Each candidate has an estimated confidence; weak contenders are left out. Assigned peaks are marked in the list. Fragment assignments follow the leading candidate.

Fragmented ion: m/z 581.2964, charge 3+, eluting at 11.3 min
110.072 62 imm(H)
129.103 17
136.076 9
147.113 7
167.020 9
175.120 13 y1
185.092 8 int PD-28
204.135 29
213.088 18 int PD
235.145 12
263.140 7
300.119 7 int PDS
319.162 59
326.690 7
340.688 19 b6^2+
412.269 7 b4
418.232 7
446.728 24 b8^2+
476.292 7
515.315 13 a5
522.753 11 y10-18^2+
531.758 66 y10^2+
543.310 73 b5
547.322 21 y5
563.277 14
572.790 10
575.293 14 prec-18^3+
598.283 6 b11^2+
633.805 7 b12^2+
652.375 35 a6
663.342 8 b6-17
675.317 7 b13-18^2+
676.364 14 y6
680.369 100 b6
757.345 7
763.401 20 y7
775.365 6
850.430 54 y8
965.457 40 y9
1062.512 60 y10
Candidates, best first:
  RLAAMHPDSSEATVTR - confident
Formula: C71H120N24O25S; Precursor mass error: +5.5 ppm; Matched intensity: 77%; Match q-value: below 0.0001; Precursor neutral mass: 1740.867 Da; Order not fixed by the main ion series: R1-A4, T13-T15

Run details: The study's record names Nitratidesulfovibrio vulgaris str. Hildenborough and Methanococcus maripaludis S2. Digest: trypsin. These are HCD spectra acquired on Orbitrap Exploris 480.